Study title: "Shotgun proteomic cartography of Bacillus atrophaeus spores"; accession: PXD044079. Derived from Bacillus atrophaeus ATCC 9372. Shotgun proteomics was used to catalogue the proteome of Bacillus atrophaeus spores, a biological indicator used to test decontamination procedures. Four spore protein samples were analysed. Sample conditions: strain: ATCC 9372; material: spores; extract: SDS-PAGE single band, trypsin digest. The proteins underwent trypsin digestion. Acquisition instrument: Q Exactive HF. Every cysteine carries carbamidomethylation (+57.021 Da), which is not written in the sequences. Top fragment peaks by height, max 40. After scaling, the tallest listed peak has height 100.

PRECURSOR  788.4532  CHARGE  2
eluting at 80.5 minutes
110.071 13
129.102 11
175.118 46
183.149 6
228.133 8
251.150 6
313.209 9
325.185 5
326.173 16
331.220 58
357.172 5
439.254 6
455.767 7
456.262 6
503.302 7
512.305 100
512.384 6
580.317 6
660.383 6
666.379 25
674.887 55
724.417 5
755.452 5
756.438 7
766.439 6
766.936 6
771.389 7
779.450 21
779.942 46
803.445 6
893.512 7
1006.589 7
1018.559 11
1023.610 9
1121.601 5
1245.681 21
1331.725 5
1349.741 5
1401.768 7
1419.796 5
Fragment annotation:
- y1 +R, 175.12
- y2 +R, 331.22
- y5 +TLD, 660.38
- y7^2 +HL, 455.77
- y8 +I, 1023.61
- y8^2, 512.31
- y11^2 +PID, 674.89
- y12^2 +V, 724.42
- b3 +AGV, 228.13
- b4 +P, 325.19
- b7 +IDI, 666.38
- b8 +H, 803.45
- b12, 1245.68
- b13 +R, 1401.77
- y2-H2O, 313.21
- y6-H2O, 755.45
- y6-NH3, 756.44
- y7-NH3, 893.51
- y8-NH3, 1006.59
- y8-H2O^2, 503.30
- y9-NH3, 1121.60
- y11-NH3, 1331.73
- prec-H2O^2, 779.45
- prec-NH3^2, 779.94
- internal-IH, 251.15
- internal-PID, 326.17
- internal-PIDI, 439.25
- imm(H), 110.07
Match: AGVPIDIHLTLDRR (confidence 0.99)
Modifications: none | Error: +1.6 ppm | Cleavages seen: 9 of 13 | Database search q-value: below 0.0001 | Source protein: 6-phospho-beta-glucosidase (BATR1942_17235, A0ABM5M2X5)